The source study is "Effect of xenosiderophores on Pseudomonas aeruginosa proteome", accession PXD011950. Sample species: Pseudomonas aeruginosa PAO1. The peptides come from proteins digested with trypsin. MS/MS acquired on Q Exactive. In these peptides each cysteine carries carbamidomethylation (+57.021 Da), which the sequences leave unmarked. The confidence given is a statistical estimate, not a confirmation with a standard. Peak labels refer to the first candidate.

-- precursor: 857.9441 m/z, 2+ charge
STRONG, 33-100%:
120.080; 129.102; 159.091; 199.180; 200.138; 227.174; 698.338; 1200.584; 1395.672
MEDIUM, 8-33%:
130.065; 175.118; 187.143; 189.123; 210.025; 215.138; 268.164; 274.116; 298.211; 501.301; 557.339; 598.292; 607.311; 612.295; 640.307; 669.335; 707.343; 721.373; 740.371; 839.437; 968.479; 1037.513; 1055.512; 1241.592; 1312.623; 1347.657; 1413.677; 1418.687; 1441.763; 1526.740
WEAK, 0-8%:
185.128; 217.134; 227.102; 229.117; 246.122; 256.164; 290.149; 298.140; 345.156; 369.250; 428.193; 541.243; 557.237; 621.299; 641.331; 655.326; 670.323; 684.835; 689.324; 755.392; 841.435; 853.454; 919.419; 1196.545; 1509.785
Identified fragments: 159.091: immonium W, 698.338: b13-18^2+, 1395.672: b13-18, 200.138: b2, 669.335: b6, 1055.512: b10, 189.123: y2, 1413.677: b13, 839.437: b8, 968.479: b9, 1241.592: b11, 740.371: b7, 1312.623: b12, 707.343: b13^2+, 612.295: b11-18^2+, 298.140: internal PEA, 345.156: internal SWA, 621.299: b11^2+
Sequence: AKWGPEAVESWATLLG [0.99]
Mods: none
Monoisotopic mass: 1713.8726 Da
Error: +0.6 ppm
Intensity explained: 37%
Cleavages seen: 10 of 15
Protein: MvaT (mvaT, Q9HW86)
Residues the ladder does not order: A1-K2, W3-E6, L15-G16